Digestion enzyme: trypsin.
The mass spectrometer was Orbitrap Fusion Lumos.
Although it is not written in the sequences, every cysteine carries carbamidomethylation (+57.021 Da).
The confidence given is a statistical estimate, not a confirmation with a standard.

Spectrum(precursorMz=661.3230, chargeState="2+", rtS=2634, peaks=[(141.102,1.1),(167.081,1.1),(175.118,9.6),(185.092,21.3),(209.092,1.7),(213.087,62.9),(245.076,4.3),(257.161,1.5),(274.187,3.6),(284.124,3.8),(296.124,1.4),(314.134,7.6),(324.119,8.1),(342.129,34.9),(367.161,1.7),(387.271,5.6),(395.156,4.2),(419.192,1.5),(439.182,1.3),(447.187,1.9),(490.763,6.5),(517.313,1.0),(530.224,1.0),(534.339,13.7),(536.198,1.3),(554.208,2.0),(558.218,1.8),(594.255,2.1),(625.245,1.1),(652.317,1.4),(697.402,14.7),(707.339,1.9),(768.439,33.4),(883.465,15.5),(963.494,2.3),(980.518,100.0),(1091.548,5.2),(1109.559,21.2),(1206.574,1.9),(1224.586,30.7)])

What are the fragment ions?
175.12 y1 +R | 274.19 y2 +V | 387.27 y3 +L | 534.34 y4 +F | 697.40 y5 +Y | 768.44 y6 +A | 883.47 y7 +D | 980.52 y8 +P | 490.76 y8++ | 1109.56 y9 +E | 1224.59 y10 +D | 213.09 b2 +PD | 342.13 b3 +E | 439.18 b4 +P | 554.21 b5 +D | 625.25 b6 +A | 257.16 y2-NH3 | 517.31 y4-NH3 | 963.49 y8-NH3 | 1091.55 y9-H2O | 1206.57 y10-H2O | 324.12 b3-H2O | 536.20 b5-H2O | 185.09 a2 | 314.13 a3 | 652.32 prec-H2O++ | 245.08 internal DE | 284.12 internal PDA | 447.19 internal PDAY | 594.26 internal PDAYF | 707.34 internal PDAYFL

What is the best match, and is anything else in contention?
PDEPDAYFLVR
Confidence in the match: 99%

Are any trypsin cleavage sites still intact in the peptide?
No.

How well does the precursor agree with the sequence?
m/z calculated: 661.3248. Resulting error: -2.7 ppm.

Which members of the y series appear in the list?
y1, y2, y3, y4, y5, y6, y7, y8, y9 and y10.